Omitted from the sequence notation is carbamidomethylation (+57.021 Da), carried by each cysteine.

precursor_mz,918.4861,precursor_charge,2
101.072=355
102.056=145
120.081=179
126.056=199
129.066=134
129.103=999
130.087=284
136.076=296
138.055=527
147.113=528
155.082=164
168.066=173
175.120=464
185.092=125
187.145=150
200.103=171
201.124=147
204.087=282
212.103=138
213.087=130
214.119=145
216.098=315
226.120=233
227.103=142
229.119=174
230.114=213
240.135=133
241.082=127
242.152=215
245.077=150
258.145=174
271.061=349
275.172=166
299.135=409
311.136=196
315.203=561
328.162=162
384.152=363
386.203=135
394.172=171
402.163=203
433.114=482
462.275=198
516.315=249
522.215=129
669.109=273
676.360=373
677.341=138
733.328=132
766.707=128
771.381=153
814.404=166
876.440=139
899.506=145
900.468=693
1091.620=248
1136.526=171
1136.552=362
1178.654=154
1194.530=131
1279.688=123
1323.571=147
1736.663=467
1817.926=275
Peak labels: 101.072 [a1] | 102.056 [immonium E] | 129.103 [y1-H2O] | 130.087 [y1-NH3] | 147.113 [y1] | 200.103 [b2] | 258.145 [y2-NH3] | 275.172 [y2] | 311.136 [b3-NH3] | 328.162 [b3] | 386.203 [y3-NH3] | 516.315 [y4] | 1091.620 [y9] | 1178.654 [y10]
Peptide call: QAQTQTSPEHLVLQQK, 99%
Modifications: none | Theoretical neutral mass: 1834.9537 Da | Taxon: Homo sapiens | Order taken from the database: Q1-A2, T4-T6, P8-V12, L13-Q14

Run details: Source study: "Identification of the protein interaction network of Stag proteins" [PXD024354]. The sample was prepared from Homo sapiens. The study maps chromatin-bound STAG1 (SA1) interaction partners in HCT116 cells with and without acute auxin-induced RAD21 (cohesin) degradation. SA1 immunoprecipitations from untreated, auxin-treated, control siRNA and SA1 siRNA cells, plus IgG mock pulldowns, were compared by label-free quantification in three biological replicates. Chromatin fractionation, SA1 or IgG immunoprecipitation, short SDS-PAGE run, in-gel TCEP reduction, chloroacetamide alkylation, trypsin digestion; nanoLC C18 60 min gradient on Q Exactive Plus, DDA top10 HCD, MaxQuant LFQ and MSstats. Enzymatic digestion was performed using trypsin. Fragment peaks have been charge-reduced to 1+ wherever their charge could be determined.